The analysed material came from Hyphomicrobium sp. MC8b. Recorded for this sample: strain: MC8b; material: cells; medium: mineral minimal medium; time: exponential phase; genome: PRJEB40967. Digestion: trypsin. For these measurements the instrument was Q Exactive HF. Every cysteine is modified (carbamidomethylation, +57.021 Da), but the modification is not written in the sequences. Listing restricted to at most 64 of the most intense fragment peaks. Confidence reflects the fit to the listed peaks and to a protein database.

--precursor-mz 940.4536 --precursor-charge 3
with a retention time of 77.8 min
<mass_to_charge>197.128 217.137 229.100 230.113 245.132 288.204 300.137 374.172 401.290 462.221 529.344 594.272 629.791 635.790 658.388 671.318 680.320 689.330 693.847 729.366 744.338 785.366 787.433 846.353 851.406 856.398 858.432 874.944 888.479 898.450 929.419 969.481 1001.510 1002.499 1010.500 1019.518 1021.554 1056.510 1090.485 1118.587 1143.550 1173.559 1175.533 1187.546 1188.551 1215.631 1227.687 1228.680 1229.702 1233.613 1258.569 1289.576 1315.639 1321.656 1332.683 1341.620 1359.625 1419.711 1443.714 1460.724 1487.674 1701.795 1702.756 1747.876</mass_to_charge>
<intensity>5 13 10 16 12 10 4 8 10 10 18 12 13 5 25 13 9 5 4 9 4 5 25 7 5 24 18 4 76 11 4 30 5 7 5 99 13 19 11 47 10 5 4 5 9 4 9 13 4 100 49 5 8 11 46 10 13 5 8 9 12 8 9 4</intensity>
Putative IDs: {"APMLGRDDLSSDTQVDVMTEEQLLR": 0.99}
Elemental formula: C116H195N33O44S2
Bond coverage: 17 of 24
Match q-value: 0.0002
Neutral mass: 2818.339 Da
Annotated peaks: 1233.613: y(10), 1019.518: y(8), 888.479: y(7), 1258.569: b(12), 1118.587: y(9), 1332.683: y(11), 969.481: b(9), 658.388: y(5), 787.433: y(6), 856.398: b(8), 1056.510: b(10), 529.344: y(4), 230.113: int. TQ, 629.791: b(12)(2+), 671.318: b(13)-H2O(2+), 1359.625: b(13), 217.137: int. ML-CO, 1487.674: b(14), 245.132: int. ML, 1143.550: b(11), 288.204: y(2), 401.290: y(3), 229.100: int. PM, 1341.620: b(13)-H2O, 680.320: b(13)(2+), 1460.724: y(12), 1315.639: y(11)-NH3, 1701.795: b(16), 1443.714: y(12)-NH3, 1002.499: y(8)-NH3, 1001.510: y(8)-H2O, 785.366: b(15)-NH3(2+), 851.406: b(16)(2+), 744.338: b(14)(2+), 300.137: b(3)